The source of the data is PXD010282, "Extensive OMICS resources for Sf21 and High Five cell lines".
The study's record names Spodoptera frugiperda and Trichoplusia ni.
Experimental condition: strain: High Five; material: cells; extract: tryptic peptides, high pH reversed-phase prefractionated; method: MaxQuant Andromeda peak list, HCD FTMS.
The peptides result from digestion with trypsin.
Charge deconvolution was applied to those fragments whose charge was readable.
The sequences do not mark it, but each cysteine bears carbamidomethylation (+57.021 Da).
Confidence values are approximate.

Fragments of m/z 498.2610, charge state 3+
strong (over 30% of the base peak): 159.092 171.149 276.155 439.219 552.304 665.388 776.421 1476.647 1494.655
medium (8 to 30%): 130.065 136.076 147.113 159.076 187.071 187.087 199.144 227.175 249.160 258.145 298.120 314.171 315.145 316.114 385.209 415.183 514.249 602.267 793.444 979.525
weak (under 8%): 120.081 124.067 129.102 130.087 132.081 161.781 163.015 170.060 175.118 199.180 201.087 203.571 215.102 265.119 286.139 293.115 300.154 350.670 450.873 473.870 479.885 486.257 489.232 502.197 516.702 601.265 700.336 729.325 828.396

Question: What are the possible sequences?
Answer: VVDAEWQILYEK
Match probability: 99%

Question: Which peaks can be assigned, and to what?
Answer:
129.10  y1-H2O
130.09  y1-NH3
136.08  imm. Y
147.11  y1
159.08  DA-CO internal
159.09  imm. W
171.15  a2
187.07  DA internal
199.14  b2
199.18  IL-CO internal
201.09  AE internal
215.10  VD internal
227.18  IL internal
258.15  y2-H2O
265.12  YE-CO internal
276.16  y2
286.14  VDA internal
293.12  YE internal
314.17  b3
315.15  WQ internal
316.11  DAE internal
385.21  b4
415.18  VDAE internal
439.22  y3
486.26  a5
502.20  DAEW internal
514.25  b5
552.30  y4
665.39  y5
700.34  b6
776.42  y6-NH3
793.44  y6
828.40  b7
979.53  y7

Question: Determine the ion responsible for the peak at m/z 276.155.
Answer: m/z 276.155 represents y2, namely the last 2 residues (EK), charge 1+.

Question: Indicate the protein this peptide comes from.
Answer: T-complex protein 1 subunit eta (LOC118278805, A0A9R0E6B0, Spodoptera frugiperda), residues 266 to 277; the same sequence is also encoded elsewhere (other genes: 1).

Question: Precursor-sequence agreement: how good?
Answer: That is an error of +0.2 ppm, since the calculated m/z is 498.2609.

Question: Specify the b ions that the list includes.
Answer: b2, b3, b4, b5, b6 and b7.